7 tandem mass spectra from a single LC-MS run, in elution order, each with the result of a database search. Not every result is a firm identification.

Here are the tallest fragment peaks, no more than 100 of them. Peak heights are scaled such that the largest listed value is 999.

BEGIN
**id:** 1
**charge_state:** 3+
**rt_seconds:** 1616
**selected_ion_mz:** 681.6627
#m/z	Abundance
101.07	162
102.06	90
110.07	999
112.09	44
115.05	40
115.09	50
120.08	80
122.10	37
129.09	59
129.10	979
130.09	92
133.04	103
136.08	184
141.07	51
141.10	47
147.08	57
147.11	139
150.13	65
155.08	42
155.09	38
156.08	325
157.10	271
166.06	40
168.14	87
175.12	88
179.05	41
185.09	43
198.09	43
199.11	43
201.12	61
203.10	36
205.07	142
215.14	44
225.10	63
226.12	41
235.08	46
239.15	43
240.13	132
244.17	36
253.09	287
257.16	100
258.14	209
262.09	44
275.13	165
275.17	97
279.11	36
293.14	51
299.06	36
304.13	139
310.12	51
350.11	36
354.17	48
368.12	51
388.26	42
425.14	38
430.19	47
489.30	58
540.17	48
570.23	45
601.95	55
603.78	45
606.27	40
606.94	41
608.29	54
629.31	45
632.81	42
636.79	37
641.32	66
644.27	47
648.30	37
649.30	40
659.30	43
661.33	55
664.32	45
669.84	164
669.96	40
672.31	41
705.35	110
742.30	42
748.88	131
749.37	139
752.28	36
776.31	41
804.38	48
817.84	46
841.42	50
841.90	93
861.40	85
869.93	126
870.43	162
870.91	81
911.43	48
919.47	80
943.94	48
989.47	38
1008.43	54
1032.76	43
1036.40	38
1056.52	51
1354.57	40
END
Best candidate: GVM[Oxidation]GGQSAGPQHTEAETIQK at M+1 (high, 85%); or GVM[Oxidation]GGQ[Deamidated]SAGPQHTEAETIQK (very low, 5%)
Ions assigned (best match): 147.11 = y1; 275.17 = y2; 388.26 = y3; 489.30 = y4; 919.47 = y8; 1056.52 = y9; 641.32 = y11++; 669.84 = y12++; 705.35 = y13++; 748.88 = y14++; 841.42 = y16++; 869.93 = y17++; 157.10 = b2; 304.13 = b3; 130.09 = y1-NH3; 257.16 = y2-H2O; 258.14 = y2-NH3; 632.81 = y11-NH3++; 661.33 = y12-NH3++; 804.38 = y15-NH3++; 861.40 = y17-NH3++; 240.13 = b3-CH4SO; 354.17 = b5-CH4SO; 603.78 = b13-H2O++; 129.10 = a2; 115.05 = int. GG; 155.08 = int. GP; 205.07 = int. M[Oxidation]G; 215.14 = int. TI; 226.12 = int. PQ; 262.09 = int. M[Oxidation]GG; 101.07 = imm(Q); 102.06 = imm(E); 110.07 = imm(H); 749.37 = y14++ M+1; 870.43 = y17++ M+1

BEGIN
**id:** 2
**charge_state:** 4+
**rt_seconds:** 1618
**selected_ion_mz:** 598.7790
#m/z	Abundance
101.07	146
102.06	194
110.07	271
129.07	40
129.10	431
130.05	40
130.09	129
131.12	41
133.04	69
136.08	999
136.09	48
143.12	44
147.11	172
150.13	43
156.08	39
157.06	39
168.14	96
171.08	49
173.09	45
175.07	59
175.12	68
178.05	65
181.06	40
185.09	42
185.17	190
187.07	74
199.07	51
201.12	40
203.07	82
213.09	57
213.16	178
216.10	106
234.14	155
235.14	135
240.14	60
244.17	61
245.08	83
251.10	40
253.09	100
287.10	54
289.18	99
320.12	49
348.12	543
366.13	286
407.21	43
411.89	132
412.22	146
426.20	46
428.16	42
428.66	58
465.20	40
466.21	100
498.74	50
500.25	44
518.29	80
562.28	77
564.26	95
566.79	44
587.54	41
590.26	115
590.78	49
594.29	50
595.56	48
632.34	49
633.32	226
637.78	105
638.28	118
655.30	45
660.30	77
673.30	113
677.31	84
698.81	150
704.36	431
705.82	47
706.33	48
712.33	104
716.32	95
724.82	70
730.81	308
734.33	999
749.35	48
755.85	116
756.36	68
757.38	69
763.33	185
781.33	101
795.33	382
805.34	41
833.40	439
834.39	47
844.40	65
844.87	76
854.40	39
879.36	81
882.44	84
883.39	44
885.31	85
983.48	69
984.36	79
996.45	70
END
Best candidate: RQAQQDRDEM[Oxidation]ADEVAN[Deamidated]GNLSK (high, 95%)
Precursor mass error: +6.2 ppm
Ions assigned: 147.11 = y1; 234.14 = y2; 518.29 = y5; 633.32 = y6; 704.36 = y7; 564.26 = b9++; 637.78 = b10++; 673.30 = b11++; 730.81 = b12++; 795.33 = b13++; 844.87 = b14++; 129.10 = y1-H2O; 130.09 = y1-NH3; 101.07 = imm(Q); 102.06 = imm(E); 638.28 = b10++ M+1

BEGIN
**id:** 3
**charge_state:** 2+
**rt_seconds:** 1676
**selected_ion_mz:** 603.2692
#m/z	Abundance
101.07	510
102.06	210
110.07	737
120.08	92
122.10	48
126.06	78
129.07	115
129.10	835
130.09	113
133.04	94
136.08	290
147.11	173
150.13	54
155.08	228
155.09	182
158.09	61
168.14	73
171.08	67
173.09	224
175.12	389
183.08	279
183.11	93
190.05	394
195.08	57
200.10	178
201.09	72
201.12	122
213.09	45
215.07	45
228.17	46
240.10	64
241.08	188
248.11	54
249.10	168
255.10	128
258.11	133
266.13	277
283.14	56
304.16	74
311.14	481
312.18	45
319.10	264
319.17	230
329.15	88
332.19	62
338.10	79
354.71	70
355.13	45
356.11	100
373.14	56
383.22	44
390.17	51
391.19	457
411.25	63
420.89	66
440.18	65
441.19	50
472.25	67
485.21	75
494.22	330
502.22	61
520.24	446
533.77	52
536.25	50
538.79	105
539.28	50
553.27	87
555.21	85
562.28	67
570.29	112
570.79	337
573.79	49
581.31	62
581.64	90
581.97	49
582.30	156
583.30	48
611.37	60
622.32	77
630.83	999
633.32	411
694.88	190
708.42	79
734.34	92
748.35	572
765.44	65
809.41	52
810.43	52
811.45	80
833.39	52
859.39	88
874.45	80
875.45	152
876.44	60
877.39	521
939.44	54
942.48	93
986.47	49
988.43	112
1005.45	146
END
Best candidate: EAQEDLESER (very high, 99%)
Precursor mass error: +2.5 ppm
Ions assigned: 175.12 = y1; 304.16 = y2; 391.19 = y3; 520.24 = y4; 633.32 = y5; 748.35 = y6; 877.39 = y7; 1005.45 = y8; 201.09 = b2; 329.15 = b3; 158.09 = y1-NH3; 502.22 = y4-H2O; 859.39 = y7-H2O; 988.43 = y8-NH3; 494.22 = y8-H2O++; 183.08 = b2-H2O; 311.14 = b3-H2O; 440.18 = b4-H2O; 555.21 = b5-H2O; 102.06 = a1; 173.09 = a2; 355.13 = int. QED-H2O; 373.14 = int. QED; 101.07 = imm(Q)

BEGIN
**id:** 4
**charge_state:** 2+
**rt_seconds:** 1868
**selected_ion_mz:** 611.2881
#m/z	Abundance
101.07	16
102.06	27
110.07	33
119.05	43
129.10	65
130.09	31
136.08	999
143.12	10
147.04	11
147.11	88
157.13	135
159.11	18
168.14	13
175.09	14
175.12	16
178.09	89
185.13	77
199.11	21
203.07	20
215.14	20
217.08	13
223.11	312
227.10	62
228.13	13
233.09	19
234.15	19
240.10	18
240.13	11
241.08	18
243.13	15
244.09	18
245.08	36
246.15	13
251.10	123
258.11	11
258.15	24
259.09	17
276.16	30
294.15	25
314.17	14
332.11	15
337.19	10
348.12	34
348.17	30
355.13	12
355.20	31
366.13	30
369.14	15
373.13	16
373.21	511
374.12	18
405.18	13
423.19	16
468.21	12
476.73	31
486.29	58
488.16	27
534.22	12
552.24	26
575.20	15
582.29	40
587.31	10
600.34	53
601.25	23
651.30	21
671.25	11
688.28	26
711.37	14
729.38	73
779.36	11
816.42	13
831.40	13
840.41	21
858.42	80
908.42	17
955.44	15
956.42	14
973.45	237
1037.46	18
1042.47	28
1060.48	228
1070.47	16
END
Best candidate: ALEQ[Deamidated]QVEEM[Oxidation]K (high, 85%)
Precursor mass error: +1.8 ppm
Ions assigned: 147.11 = y1; 294.15 = y2; 423.19 = y3; 552.24 = y4; 651.30 = y5; 779.36 = y6; 1037.46 = y8; 185.13 = b2; 314.17 = b3; 129.10 = y1-H2O; 130.09 = y1-NH3; 405.18 = y3-H2O; 534.22 = y4-H2O; 587.31 = y5-CH4SO; 973.45 = y8-CH4SO; 157.13 = a2; 101.07 = imm(Q); 102.06 = imm(E)

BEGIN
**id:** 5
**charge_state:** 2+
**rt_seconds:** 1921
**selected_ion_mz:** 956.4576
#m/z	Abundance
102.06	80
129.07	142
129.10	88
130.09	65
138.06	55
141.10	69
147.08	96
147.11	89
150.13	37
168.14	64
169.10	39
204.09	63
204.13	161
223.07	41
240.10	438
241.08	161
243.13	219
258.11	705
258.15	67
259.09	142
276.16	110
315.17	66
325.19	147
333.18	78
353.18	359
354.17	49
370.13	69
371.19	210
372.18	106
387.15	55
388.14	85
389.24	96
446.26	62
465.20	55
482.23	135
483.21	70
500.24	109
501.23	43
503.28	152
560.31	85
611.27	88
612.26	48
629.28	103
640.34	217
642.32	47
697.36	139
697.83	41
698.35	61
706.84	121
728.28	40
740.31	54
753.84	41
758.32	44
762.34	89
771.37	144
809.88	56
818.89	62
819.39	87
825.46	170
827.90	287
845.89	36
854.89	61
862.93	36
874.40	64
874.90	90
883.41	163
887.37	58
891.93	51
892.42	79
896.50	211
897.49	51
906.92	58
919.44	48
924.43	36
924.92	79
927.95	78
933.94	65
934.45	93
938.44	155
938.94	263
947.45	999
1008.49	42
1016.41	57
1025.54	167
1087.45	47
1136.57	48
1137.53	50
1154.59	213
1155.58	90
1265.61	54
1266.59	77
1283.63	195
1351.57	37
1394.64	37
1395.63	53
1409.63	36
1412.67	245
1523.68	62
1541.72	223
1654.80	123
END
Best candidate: EQLEEEEEAK[Carbamidomethyl]HNLEK (low, 45%); or EQLEEEEEAKH[Carbamidomethyl]NLEK (very low, 30%)
Ions assigned (best match): 147.11 = y1; 276.16 = y2; 389.24 = y3; 503.28 = y4; 640.34 = y5; 825.46 = y6; 896.50 = y7; 1025.54 = y8; 1154.59 = y9; 1283.63 = y10; 642.32 = y10++; 1412.67 = y11; 706.84 = y11++; 1541.72 = y12; 771.37 = y12++; 1654.80 = y13; 827.90 = y13++; 891.93 = y14++; 258.11 = b2; 371.19 = b3; 500.24 = b4; 629.28 = b5; 758.32 = b6; 887.37 = b7; 1016.41 = b8; 1087.45 = b9; 1409.63 = b11; 1523.68 = b12; 762.34 = b12++; 818.89 = b13++; 883.41 = b14++; 129.10 = y1-H2O; 130.09 = y1-NH3; 258.15 = y2-H2O; 1136.57 = y9-H2O; 1265.61 = y10-H2O; 1266.59 = y10-NH3; 1394.64 = y11-H2O; 1395.63 = y11-NH3; 697.83 = y11-H2O++; 819.39 = y13-NH3++; 240.10 = b2-H2O; 241.08 = b2-NH3; 353.18 = b3-H2O; 354.17 = b3-NH3; 482.23 = b4-H2O; 483.21 = b4-NH3; 611.27 = b5-H2O; 612.26 = b5-NH3; 740.31 = b6-H2O; 753.84 = b12-NH3++; 809.88 = b13-H2O++; 874.40 = b14-H2O++; 874.90 = b14-NH3++; 102.06 = a1; 947.45 = p-H2O++; 243.13 = int. LE; 259.09 = int. EE; 370.13 = int. EEE-H2O; 372.18 = int. LEE; 388.14 = int. EEE

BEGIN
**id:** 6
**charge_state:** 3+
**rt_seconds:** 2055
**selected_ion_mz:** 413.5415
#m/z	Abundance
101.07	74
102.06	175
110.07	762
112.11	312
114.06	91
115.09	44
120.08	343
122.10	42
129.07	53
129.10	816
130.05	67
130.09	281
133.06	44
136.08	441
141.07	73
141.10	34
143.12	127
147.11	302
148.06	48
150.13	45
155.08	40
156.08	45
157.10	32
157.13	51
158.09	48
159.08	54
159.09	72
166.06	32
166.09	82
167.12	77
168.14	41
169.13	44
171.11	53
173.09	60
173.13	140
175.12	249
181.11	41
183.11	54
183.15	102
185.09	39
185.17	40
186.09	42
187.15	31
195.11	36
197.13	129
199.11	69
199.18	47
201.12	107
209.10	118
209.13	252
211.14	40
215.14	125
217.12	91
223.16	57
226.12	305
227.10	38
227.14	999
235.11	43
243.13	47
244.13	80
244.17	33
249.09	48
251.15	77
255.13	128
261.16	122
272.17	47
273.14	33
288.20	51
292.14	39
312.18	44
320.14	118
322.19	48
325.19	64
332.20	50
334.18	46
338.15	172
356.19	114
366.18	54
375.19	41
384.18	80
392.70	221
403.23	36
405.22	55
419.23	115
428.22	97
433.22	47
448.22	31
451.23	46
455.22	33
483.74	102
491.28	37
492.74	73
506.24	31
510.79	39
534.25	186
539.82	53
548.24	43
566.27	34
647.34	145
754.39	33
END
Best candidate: [Delta:H(2)C(2)]-DLEAHIDSANK (high, 85%)
Precursor mass error: +7.1 ppm
Ions assigned: 147.11 = y1; 261.16 = y2; 332.20 = y3; 419.23 = y4; 534.25 = y5; 647.34 = y6; 392.70 = y7++; 428.22 = y8++; 492.74 = y9++; 255.13 = b2; 384.18 = b3; 455.22 = b4; 129.10 = y1-H2O; 130.09 = y1-NH3; 244.13 = y2-NH3; 483.74 = y9-H2O++; 114.06 = a1; 227.14 = a2; 356.19 = a3; 320.14 = int. EAH-H2O; 322.19 = int. AHI; 338.15 = int. EAH; 366.18 = int. HID; 451.23 = int. LEAH; 102.06 = imm(E); 110.07 = imm(H)

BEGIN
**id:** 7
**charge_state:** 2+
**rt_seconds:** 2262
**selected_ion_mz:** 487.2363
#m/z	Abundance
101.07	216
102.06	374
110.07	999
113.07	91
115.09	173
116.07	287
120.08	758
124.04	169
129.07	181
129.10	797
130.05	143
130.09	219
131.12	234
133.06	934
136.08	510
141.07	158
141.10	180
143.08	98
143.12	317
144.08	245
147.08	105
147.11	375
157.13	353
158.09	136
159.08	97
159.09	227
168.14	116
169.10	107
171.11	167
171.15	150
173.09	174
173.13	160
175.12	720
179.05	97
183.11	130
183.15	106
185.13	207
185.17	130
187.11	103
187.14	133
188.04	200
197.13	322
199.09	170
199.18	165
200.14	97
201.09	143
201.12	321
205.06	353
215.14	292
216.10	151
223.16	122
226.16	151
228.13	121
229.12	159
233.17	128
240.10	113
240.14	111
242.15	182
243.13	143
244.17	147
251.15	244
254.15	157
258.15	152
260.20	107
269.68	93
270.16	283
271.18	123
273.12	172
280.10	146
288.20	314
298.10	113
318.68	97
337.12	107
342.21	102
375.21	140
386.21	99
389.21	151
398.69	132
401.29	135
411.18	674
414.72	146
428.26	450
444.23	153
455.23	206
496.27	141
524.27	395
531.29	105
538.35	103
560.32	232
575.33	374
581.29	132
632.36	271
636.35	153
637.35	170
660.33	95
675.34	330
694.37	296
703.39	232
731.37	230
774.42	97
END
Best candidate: LC[Carbamidomethyl]HLLGM[Oxidation]N (very high, 98%)
Precursor mass error: +6.1 ppm
Ions assigned: 133.06 = y1; 280.10 = y2; 337.12 = y3; 411.18 = b3; 524.27 = b4; 637.35 = b5; 694.37 = b6; 216.10 = y2-CH4SO; 273.12 = y3-CH4SO; 386.21 = y4-CH4SO; 636.35 = y6-CH4SO; 496.27 = a4; 455.23 = p-CH4SO++; 110.07 = imm(H)

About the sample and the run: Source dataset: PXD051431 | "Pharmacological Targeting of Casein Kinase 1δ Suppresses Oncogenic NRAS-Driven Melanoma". Organism of origin: Homo sapiens. The study asks how oncogenic NRAS Q61 mutants are stabilised in melanoma and identifies CK1δ and the deubiquitinase USP46 as regulators. Tandem affinity purification coupled to mass spectrometry was used to find interactors of FLAG-S-tagged NRAS Q61R and USP46, compared with an empty vector control, in melanoma cells. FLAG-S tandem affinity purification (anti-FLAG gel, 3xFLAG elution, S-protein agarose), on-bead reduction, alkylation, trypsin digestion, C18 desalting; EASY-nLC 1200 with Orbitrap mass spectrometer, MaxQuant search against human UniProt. Conditions of this sample: strain: SK-MEL-103; material: cells; treatment: bait: FLAG-S-NRAS Q61R; extract: tandem affinity purification (anti-FLAG then S-protein). The proteins underwent trypsin digestion. Fragmentation was carried out by HCD, with Q Exactive as the instrument.